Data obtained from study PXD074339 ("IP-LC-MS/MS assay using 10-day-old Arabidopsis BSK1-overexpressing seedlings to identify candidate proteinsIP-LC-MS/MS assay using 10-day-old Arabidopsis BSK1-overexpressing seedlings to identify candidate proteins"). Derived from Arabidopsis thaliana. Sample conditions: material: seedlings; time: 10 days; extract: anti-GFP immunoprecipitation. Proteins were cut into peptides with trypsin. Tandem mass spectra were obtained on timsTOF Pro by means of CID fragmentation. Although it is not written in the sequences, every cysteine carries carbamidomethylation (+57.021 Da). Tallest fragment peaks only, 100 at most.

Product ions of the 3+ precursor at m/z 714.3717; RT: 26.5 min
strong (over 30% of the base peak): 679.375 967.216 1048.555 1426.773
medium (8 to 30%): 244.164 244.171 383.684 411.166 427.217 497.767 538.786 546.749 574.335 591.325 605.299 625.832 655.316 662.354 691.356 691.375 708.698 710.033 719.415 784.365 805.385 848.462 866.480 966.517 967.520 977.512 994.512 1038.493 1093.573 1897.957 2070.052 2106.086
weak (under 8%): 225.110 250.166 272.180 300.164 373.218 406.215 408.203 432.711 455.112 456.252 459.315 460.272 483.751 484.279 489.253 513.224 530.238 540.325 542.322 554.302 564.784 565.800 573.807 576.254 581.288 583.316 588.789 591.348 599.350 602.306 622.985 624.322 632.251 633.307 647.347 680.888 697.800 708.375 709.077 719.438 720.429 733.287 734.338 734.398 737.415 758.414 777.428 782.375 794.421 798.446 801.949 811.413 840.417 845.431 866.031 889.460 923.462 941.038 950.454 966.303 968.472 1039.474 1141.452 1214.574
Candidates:
1. AHSDKSGTPLVAEEKFAEPK, probability 99%
Modified residues: none | Theoretical neutral mass: 2140.0800 Da | Mass error: +6.2 ppm | Matched intensity: 33% | Backbone bonds with an ion: 12 of 19 | Order not fixed by the main ion series: H2-D4, K5-S6, G7-T8, P9-L10, F16-A17, P19-K20
Labelled peaks: 244.164 y2; 373.218 y3; 383.684 b8-H2O²⁺; 411.166 b4; 427.217 y4-NH3; 489.253 y8²⁺; 538.786 b11-NH3²⁺; 565.800 y10-NH3²⁺; 573.807 b12-H2O²⁺; 591.325 y5; 679.375 y12²⁺; 708.375 precursor-H2O³⁺; 708.698 precursor-NH3³⁺; 719.415 y6; 758.414 y14²⁺; 784.365 b8; 840.417 b16-H2O²⁺; 848.462 y7; 977.512 y8; 994.512 b10; 1048.555 y9; 1093.573 b11; 1897.957 b18; 2070.052 y19